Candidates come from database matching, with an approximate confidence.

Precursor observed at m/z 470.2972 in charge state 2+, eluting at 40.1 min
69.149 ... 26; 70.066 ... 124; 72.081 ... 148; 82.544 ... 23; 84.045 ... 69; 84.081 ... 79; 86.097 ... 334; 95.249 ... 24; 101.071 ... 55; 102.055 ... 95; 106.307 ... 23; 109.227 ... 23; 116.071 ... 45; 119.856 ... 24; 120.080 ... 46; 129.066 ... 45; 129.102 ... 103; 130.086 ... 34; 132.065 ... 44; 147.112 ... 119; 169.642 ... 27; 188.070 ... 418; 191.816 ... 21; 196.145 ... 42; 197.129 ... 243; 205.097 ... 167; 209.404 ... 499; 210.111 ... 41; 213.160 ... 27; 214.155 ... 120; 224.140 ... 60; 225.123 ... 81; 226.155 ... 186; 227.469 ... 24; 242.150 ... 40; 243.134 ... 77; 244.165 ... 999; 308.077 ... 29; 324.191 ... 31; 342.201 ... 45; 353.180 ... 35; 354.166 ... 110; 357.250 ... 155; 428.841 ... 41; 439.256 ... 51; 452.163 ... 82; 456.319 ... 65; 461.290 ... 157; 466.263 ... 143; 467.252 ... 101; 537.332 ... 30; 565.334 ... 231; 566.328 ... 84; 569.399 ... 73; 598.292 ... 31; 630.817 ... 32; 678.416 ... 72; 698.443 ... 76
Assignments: 147.112 is y1; 244.165 is y2; 357.250 is y3; 456.319 is y4; 569.399 is y5; 698.443 is y6; 242.150 is b2; 129.102 is y1-H2O; 130.086 is y1-NH3; 226.155 is y2-H2O; 224.140 is b2-H2O; 225.123 is b2-NH3; 353.180 is b3-H2O; 354.166 is b3-NH3; 466.263 is b4-H2O; 467.252 is b4-NH3; 565.334 is b5-H2O; 678.416 is b6-H2O; 101.071 is a1; 214.155 is a2; 461.290 is precursor-H2O++; 213.160 is LV internal; 243.134 is LE internal; 324.191 is ELV-H2O internal; 342.201 is ELV internal; 70.066 is P immonium; 72.081 is V immonium; 84.045 is E-H2O immonium; 84.081 is K-NH3 immonium; 86.097 is L/I immonium; 102.055 is E immonium
Proposed peptide: QLELVIPK (confidence 99%)
Modifications: none
Elemental formula: C44H78N10O12
Bond coverage: 6 of 7
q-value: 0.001
Neutral mass: 938.580 Da

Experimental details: Species of origin: Dictyostelium discoideum. Protease used: trypsin. Analysis was carried out on Q Exactive.